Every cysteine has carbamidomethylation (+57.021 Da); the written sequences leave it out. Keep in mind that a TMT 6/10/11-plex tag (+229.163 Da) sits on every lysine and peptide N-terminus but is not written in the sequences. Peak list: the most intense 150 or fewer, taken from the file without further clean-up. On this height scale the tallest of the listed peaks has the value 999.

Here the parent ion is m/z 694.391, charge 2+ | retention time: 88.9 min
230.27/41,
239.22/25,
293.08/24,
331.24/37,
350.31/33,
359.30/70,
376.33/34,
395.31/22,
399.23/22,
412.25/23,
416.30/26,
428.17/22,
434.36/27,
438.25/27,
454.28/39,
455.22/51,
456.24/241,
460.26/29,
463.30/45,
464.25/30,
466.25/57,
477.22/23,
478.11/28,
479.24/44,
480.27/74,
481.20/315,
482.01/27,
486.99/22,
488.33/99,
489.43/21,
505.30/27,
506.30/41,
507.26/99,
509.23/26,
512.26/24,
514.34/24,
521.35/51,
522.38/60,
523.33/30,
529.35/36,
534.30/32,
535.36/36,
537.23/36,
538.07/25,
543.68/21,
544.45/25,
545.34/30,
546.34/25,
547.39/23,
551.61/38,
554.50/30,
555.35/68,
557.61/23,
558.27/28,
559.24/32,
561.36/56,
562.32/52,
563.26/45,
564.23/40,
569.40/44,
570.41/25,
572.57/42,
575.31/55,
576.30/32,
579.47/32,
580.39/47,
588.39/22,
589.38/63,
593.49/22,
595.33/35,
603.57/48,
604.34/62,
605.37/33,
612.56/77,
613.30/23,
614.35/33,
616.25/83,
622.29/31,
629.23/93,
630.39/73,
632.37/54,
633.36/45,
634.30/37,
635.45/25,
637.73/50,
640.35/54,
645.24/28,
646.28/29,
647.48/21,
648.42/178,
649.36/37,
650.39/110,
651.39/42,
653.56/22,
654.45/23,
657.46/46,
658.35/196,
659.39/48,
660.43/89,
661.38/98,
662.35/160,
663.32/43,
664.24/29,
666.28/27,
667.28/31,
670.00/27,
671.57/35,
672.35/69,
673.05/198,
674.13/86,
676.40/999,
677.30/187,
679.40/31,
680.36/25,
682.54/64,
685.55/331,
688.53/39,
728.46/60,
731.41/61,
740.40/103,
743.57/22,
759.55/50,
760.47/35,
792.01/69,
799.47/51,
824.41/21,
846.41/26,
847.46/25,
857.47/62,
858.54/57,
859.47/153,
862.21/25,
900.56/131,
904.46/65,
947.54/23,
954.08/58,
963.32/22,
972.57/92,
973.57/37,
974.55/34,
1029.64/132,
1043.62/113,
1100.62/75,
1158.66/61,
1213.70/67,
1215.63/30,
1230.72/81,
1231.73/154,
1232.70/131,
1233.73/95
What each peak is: 416.30 y4, 657.46 y6, 728.46 y7, 900.56 y9, 1029.64 y10, 359.30 b1, 488.33 b2, 589.38 b3, 660.43 b4, 731.41 b5, 859.47 b6, 972.57 b7, 1043.62 b8, 1100.62 b9, 1213.70 b10, 331.24 a1, 561.36 a3, 632.37 a4, 685.55 p-H2O 2+, 489.43 b2 13C, 973.57 b7 13C
Suggested sequence: EETAAQLAGLR (confidence 0.99)
Modified residues: only the fixed ones
Elemental formula: C56[13C]4H103N16[15N]O20
Explained intensity: 19%
Bond coverage: 10 of 10
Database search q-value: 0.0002
From protein: Polycystin-2 (Pkd2, O35245)
Position in protein: 398-408
Taxon: Mus musculus
Measured neutral mass: 1386.767 Da

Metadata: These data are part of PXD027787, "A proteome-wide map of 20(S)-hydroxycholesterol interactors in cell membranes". This sample is of Mus musculus origin. Experimental condition: strain: NIH3T3; material: cell lysate; extract: biotinylated 20(S)-hydroxycholesterol probe pulldown; method: TMT6plex labelling, real-time search. The enzyme used for digestion was trypsin. Fragmentation type: CID. Fragments were measured at unit resolution, so match them within 0.5 m/z.